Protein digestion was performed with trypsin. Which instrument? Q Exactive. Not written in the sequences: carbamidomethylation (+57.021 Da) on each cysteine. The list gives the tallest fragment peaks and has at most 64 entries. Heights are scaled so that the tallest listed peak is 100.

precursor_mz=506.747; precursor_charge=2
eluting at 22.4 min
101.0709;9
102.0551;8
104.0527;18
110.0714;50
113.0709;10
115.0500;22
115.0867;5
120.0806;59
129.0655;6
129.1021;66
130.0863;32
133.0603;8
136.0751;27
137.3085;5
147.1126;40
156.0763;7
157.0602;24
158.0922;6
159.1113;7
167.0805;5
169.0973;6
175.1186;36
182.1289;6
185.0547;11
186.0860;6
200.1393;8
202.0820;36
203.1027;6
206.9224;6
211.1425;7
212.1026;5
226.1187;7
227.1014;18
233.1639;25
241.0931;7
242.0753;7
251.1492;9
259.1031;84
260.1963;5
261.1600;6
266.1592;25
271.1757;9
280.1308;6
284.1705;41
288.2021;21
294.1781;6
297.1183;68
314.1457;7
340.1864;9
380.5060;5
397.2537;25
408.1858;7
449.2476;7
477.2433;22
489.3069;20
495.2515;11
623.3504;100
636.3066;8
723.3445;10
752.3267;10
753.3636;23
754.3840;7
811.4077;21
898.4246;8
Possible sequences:
- SNGMPELHK (near certain)
Calculated monoisotopic mass: 1011.4808 Da | Intensity explained: 53% | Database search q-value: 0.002 | Residues the ladder does not order: S1-N2, P5-E6
Matched peaks: 623.35 y5, 259.10 b3, 129.10 y1-H2O, 110.07 immonium H, 284.17 y2, 147.11 y1, 202.08 b2, 130.09 y1-NH3, 397.25 y3, 266.16 y2-H2O, 477.24 internal PELH, 811.41 y7, 104.05 immonium M, 227.10 internal PE, 185.05 b2-NH3, 340.19 internal PEL, 251.15 internal LH, 102.06 immonium E, 242.08 b3-NH3, 241.09 b3-H2O, 754.38 y6